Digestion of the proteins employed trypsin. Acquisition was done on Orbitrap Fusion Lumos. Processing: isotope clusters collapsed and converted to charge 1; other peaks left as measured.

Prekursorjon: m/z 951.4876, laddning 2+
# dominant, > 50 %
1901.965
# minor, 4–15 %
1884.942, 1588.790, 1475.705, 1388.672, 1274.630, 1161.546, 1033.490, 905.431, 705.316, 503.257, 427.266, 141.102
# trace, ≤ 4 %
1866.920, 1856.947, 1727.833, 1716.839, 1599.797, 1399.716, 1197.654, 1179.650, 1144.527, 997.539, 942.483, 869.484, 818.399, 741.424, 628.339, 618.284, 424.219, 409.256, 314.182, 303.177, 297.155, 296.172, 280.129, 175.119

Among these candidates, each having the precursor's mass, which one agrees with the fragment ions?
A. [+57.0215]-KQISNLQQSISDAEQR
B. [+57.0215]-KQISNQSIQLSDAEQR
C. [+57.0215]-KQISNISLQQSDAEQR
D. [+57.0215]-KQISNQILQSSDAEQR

A, sequence [+57.0215]-KQISNLQQSISDAEQR. Matched fragment ions of the b and y series: 23 for A, 18 for B, 19 for C and 19 for D.

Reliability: probable
Alternative assignments: K[+57.0215]QISNLQQSISDAEQR (unlikely)
Matched peaks, taking the likeliest candidate: 175.119 [y(1)]; 296.172 [b(2)-H2O]; 297.155 [b(2)-NH3]; 303.177 [y(2)]; 314.182 [b(2)]; 409.256 [b(3)-H2O]; 427.266 [b(3)]; 503.257 [y(4)]; 618.284 [y(5)]; 628.339 [b(5)]; 705.316 [y(6)]; 741.424 [b(6)]; 818.399 [y(7)]; 869.484 [b(7)]; 905.431 [y(8)]; 942.483 [parent-H2O^2]; 997.539 [b(8)]; 1033.490 [y(9)]; 1144.527 [y(10)-NH3]; 1161.546 [y(10)]; 1179.650 [b(10)-H2O]; 1197.654 [b(10)]; 1274.630 [y(11)]; 1388.672 [y(12)]; 1399.716 [b(12)]; 1475.705 [y(13)]; 1588.790 [y(14)]; 1599.797 [b(14)]; 1716.839 [y(15)]; 1901.965 [parent]